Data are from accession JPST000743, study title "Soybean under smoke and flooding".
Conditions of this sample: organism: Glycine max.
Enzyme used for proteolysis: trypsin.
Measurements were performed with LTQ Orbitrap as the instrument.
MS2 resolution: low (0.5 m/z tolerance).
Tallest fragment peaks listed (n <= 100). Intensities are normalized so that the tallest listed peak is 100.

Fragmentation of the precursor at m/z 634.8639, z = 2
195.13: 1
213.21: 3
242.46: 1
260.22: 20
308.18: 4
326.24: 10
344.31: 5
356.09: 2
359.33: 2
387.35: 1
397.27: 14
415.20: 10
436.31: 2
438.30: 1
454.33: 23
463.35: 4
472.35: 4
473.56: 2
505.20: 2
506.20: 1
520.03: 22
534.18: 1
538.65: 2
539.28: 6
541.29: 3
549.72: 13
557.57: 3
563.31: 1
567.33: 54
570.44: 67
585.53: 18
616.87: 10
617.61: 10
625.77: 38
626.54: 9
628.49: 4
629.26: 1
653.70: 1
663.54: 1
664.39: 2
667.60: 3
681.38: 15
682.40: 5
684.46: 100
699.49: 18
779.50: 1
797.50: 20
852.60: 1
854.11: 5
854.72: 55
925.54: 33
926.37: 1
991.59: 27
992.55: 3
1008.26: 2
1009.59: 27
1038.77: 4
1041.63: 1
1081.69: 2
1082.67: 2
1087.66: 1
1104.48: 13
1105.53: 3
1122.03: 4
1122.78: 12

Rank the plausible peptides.
1. ETIAGLNPNVIK (0.99)

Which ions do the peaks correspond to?
260.22,y2
359.33,y3
570.44,y5
684.46,y6
797.50,y7
854.72,y8
925.54,y9
463.35,y9^2
1038.77,y10
520.03,y10^2
344.31,b3
415.20,b4
472.35,b5
585.53,b6
699.49,b7
1009.59,b10
213.21,b2-H2O
326.24,b3-H2O
397.27,b4-H2O
454.33,b5-H2O
567.33,b6-H2O
681.38,b7-H2O
991.59,b10-H2O
1104.48,b11-H2O
1122.78,b11 or y11-NH3
625.77,precursor-H2O^2
926.37,y9 iso1

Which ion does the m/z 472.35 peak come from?
It is b5 at m/z 472.35: the first 5 residues (ETIAG), charge 1+.

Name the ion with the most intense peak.
The ion y6 gives the peak at m/z 684.46; it corresponds to the last 6 residues (NPNVIK), charge 1+.

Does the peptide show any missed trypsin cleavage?
Zero missed sites.